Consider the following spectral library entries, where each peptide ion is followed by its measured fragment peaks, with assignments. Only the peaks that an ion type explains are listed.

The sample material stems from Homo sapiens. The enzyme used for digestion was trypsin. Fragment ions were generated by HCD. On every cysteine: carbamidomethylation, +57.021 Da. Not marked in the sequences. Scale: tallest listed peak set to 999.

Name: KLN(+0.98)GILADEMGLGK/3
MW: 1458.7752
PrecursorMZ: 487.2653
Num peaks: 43
102.055 164 immonium E
104.053 184 immonium M
129.102 758 y1-H2O
130.086 138 y1-NH3
147.112 270 y1
157.133 93 LA-CO internal
159.076 74 AD-CO internal
185.129 104 LA internal
186.123 135 y2-H2O
187.071 200 AD internal
199.180 249 IL-CO internal
204.134 579 y2
214.191 60 a2
217.081 114 DE-CO internal
227.175 59 IL internal
242.186 88 b2
245.076 226 DE internal
286.138 182 LN(+0.98)G internal
316.114 68 ADE internal
317.217 218 y3
339.201 81 b3-H2O
357.211 66 b3
374.239 640 y4
399.221 236 LN(+0.98)GI internal
414.235 175 b4
433.135 132 DEMG internal
499.323 242 a5
505.280 581 y5
509.306 111 b5-H2O
510.294 61 b5-NH3
527.318 999 b5
612.403 122 a6
616.308 105 y6-H2O
622.389 72 b6-H2O
634.321 314 y6
640.401 552 b6
711.434 75 b7
749.347 664 y7
802.371 69 y8-H2O
820.385 500 y8
826.462 134 b8
933.469 58 y9
955.500 76 b9
Est. probability: 0.99

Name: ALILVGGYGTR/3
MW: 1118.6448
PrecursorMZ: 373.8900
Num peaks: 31
112.089 22 immonium R-NH3
115.052 22 GG internal
136.077 999 immonium Y
157.136 457 a2
158.094 135 y1-NH3
159.079 32 GT internal
175.121 266 y1
185.131 317 b2
185.167 118 LV-CO internal
193.100 190 GY-CO internal
199.183 296 LI-CO internal
213.162 41 LV internal
221.095 35 GY internal
227.178 200 LI internal
248.632 33 y4++
259.142 30 y2-NH3
276.170 89 y2
298.216 428 b3
315.181 82 y3-H2O
316.164 77 y3-NH3
333.192 985 y3
383.306 50 a4
411.302 88 b4
479.232 33 y4-NH3
496.258 188 y4
553.279 124 y5
592.288 27 y6-H2O
593.279 31 y6-NH3
610.302 508 y6
709.371 260 y7
822.460 36 y8
Est. probability: 0.99